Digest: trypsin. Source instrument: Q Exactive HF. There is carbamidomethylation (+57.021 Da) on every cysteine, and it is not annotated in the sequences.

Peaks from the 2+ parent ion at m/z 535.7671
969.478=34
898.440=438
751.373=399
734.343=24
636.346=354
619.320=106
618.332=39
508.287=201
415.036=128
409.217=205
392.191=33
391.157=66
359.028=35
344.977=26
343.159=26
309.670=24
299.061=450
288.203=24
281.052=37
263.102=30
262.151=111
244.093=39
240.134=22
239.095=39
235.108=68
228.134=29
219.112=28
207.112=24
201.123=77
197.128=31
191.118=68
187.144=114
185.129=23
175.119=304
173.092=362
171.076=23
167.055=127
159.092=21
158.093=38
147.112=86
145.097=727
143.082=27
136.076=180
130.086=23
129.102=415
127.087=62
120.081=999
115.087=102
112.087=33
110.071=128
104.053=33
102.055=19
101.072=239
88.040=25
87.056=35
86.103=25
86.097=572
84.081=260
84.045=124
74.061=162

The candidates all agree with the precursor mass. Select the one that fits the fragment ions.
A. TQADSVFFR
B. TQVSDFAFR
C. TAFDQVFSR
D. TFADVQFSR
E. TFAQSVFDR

C - TAFDQVFSR.

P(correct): 99%
Fragment ions:
y1 +R 175.119
y2 +S 262.151
y3 +F 409.217
y4 +V 508.287
y5 +Q 636.346
y6 +D 751.373
y7 +F 898.440
y8 +A 969.478
b2 +TA 173.092
y1-NH3 158.093
y3-NH3 392.191
y5-H2O 618.332
y5-NH3 619.320
y5-H2O²⁺ 309.670
y6-NH3 734.343
a1 74.061
a2 145.097
AF-CO internal 191.118
FS-CO internal 207.112
AF internal 219.112
QV internal 228.134
FS internal 235.108
DQ internal 244.093
FD internal 263.102
DQV internal 343.159
imm Q-NH3 84.045
imm D 88.040
imm Q 101.072
imm R-NH3 112.087
imm F 120.081